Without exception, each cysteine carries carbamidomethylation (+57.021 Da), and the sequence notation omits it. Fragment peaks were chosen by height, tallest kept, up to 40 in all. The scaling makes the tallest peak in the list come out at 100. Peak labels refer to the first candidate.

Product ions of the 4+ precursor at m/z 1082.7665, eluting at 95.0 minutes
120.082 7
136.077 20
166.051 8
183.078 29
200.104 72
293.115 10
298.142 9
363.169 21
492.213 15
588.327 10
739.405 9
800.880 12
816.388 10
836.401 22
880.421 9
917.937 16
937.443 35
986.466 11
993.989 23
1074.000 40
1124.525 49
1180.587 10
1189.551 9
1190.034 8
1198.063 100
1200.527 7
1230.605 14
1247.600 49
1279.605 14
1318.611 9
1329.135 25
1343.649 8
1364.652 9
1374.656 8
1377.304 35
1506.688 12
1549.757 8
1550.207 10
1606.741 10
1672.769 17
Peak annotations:
* 120.082 = imm. F
* 136.077 = imm. Y
* 183.078 = b2-NH3
* 200.104 = b2
* 293.115 = YE internal
* 298.142 = PEA internal
* 363.169 = b3
* 492.213 = b4
* 588.327 = y4
* 739.405 = PLFHML internal
* 800.880 = b14++
* 816.388 = y13++
* 836.401 = b15++
* 880.421 = y14++
* 917.937 = b16++
* 937.443 = y15++
* 986.466 = b8
* 993.989 = y16++
* 1074.000 = y17++
* 1124.525 = y18++
* 1189.551 = y19-NH3++
* 1198.063 = y19++
* 1230.605 = b10
* 1247.600 = y20++
* 1279.605 = y32+++
* 1329.135 = y21++
* 1364.652 = y22++
* 1374.656 = b12
Leading candidate: AQYEPLFHMLSGPEAYVFTCINQTAEQQELEDEQRR (90%)
Mods: only the fixed ones; Elemental formula: C188H283N51O63S2; Calculated monoisotopic mass: 4326.9950 Da; Precursor mass error: +9.7 ppm; Matched intensity: 82%; Backbone bonds with an ion: 17 of 35; Protein's organism: Homo sapiens; Order not shown by the fragments: A1-Q2, P5-H8, M9-L10, S11-G12, P13-E14, T24-D32, E33-R36

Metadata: Derived from Homo sapiens. Experimental condition: extract: whole proteome; method: triplex SILAC (light/medium/heavy), basic reversed-phase fractionation, Q Exactive; silac mix: light DMSO, medium lenalidomide 1 uM, heavy lenalidomide 10 uM; fraction: 20. Digestion was done with trypsin. Ion dissociation was performed by HCD.